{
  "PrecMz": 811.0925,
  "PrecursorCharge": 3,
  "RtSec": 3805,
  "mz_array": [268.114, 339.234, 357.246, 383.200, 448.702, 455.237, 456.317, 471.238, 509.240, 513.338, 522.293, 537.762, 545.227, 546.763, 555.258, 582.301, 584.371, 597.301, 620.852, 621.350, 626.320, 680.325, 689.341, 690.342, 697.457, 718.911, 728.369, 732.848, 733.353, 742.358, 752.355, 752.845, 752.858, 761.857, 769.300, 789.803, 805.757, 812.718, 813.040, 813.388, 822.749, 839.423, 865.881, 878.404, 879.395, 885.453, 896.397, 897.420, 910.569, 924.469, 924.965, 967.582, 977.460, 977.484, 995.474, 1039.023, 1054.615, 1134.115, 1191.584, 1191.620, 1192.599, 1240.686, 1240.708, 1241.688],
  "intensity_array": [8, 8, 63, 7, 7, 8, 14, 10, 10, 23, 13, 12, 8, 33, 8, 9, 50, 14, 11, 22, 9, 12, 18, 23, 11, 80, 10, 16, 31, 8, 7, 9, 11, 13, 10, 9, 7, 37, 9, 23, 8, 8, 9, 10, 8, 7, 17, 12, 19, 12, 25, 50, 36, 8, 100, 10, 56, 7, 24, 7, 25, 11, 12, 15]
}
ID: ILGEHGDSSVPVWSGVNIAGVPLK
P(correct): 0.99
Other possibilities: -
Calculated monoisotopic mass: 2430.2907 Da
Backbone bonds with an ion: 12 of 23
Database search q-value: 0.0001
Observed mass: 2430.256 Da
Order taken from the database: I1-S9, V16-N17, P22-K24
Fragment ions:
339.234 → y3-H2O
357.246 → y3
448.702 → b9++
456.317 → y4
513.338 → y5
537.762 → b11-H2O++
546.763 → b11++
584.371 → y6
620.852 → y12++
626.320 → int PVWSGV
680.325 → b13-H2O++
689.341 → b13++
697.457 → y7
718.911 → y14++
732.848 → b14++
752.355 → b15-H2O++
752.858 → b15-H2O++ isotope
878.404 → b9-H2O
896.397 → b9
910.569 → y9
924.469 → b18++
924.965 → b18++ isotope
967.582 → y10
977.460 → b10-H2O
995.474 → b10
1054.615 → y11
1134.115 → b23-H2O++
1191.584 → b12
1240.708 → y12

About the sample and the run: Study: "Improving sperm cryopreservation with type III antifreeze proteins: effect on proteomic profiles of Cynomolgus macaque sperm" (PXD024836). Enzyme: trypsin. Mass spectrometer used: timsTOF Pro.